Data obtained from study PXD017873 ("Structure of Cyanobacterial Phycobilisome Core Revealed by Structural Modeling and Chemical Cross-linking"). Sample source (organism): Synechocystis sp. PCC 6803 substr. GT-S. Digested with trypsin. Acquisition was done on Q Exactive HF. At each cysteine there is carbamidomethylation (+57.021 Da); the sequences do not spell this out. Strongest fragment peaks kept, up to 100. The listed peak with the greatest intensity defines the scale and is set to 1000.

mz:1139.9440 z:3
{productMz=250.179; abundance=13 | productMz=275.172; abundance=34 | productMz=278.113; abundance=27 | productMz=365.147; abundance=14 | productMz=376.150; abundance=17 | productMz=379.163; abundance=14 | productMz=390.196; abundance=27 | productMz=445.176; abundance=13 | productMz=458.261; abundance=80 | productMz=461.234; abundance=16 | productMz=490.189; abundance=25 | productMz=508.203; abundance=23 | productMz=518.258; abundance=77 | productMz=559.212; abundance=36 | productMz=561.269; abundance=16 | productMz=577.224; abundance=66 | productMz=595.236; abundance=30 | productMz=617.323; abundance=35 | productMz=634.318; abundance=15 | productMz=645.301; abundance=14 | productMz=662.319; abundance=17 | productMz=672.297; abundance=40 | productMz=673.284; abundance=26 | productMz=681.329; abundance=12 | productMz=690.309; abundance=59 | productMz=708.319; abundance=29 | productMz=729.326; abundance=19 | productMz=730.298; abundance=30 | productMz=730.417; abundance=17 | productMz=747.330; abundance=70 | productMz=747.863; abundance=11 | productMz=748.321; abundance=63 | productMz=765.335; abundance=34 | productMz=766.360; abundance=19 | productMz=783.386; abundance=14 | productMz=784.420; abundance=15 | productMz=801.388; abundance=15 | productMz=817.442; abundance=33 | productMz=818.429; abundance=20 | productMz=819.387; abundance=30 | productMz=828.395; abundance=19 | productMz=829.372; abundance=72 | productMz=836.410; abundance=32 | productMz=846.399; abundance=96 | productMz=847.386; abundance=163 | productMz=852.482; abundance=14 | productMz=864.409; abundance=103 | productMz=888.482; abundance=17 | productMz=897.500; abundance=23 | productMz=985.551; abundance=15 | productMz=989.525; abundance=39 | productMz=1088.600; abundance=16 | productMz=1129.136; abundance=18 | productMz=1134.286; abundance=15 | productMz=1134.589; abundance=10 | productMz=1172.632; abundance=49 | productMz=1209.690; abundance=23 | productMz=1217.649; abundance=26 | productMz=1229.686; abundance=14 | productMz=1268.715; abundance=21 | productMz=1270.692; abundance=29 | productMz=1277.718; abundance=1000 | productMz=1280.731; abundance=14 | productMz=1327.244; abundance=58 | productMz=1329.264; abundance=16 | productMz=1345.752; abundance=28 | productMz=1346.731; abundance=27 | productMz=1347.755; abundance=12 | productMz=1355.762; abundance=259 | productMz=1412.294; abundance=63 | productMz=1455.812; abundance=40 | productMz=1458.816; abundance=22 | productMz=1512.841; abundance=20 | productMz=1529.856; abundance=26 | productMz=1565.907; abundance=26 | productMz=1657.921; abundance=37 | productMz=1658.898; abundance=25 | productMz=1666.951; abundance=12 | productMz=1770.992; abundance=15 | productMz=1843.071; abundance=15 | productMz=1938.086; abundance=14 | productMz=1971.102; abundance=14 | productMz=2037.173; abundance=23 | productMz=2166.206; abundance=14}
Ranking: {"ETYNSLGVPISSTVQAIQAIKEVTASLVGADAGK": "99%"}
Elemental formula: C149H249N39O52 | Calculated monoisotopic mass: 3416.8039 Da | Precursor mass error: +1.8 ppm | Matched intensity: 80% | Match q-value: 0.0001 | Protein match: Allophycocyanin beta chain (apcB, Q01952) | Location: 114-147 | Observed mass: 3416.810 Da | Order not shown by the fragments: E1-Y3, P9-I10, S12-V14, Q15-A16, A32-K34
Ion assignments:
y3	275.172
int. YN	278.113
int. YNS	365.147
b3-H2O	376.150
int. TYN	379.163
y4	390.196
int. KEVT	458.261
y5	461.234
b4-H2O	490.189
b4	508.203
y6	518.258
b5-H2O	577.224
b5	595.236
y7	617.323
b6-H2O	690.309
b6	708.319
y8	730.417
b7-H2O	747.330
b7-NH3	748.321
b7	765.335
y9	817.442
a8	836.410
b8-H2O	846.399
b8-NH3	847.386
b8	864.409
y10	888.482
y20^2	985.551
y11	989.525
y12	1088.600
y23^2	1129.136
prec-NH3^3	1134.286
y24^2	1172.632
y13	1217.649
y26-H2O^2	1268.715
y26^2	1277.718
y27^2	1327.244
y14	1345.752
y28-H2O^2	1346.731
y28^2	1355.762
y29^2	1412.294
y30^2	1455.812
y15	1458.816
y31^2	1512.841
y16	1529.856
y17	1657.921
y18	1770.992